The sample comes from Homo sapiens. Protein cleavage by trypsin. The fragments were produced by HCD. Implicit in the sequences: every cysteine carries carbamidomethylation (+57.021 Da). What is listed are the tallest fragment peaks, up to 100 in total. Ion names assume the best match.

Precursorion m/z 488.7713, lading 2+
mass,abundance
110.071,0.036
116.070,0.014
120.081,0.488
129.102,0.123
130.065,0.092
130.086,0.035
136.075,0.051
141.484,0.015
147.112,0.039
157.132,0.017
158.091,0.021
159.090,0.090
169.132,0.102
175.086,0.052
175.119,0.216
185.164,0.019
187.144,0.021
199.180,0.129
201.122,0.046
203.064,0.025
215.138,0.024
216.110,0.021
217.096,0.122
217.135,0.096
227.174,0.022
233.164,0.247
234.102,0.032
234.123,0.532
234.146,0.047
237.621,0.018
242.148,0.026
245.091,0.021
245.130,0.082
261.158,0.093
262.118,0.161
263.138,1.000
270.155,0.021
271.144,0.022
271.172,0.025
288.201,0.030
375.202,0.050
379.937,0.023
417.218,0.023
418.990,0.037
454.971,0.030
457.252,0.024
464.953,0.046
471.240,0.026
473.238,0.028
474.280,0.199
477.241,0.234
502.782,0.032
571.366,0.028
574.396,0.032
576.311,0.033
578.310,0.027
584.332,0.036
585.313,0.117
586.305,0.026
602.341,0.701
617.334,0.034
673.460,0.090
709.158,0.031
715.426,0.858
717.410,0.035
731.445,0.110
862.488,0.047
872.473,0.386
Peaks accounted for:
- y5, 715.426
- y4, 602.341
- a2, 234.123
- imm F, 120.081
- internal-FI-CO, 233.164
- y1, 175.119
- y3, 474.280
- b2, 262.118
- y4-NH3, 585.313
- internal-FI, 261.158
- imm W, 159.090
- b3, 375.202
- y6, 862.488
- y4-H2O, 584.332
- y2, 288.201
- internal-IQ, 242.148
- y2-NH3, 271.172
- y3-NH3, 457.252
- y1-NH3, 158.091
- b2-NH3, 245.091
Proposed peptides: {"NFIQWIR": "99%"}
Error: -1.0 ppm
Explained intensity: 52%
Protein match: RPA-related protein RADX (RADX, Q6NSI4)
Observed mass: 975.528 Da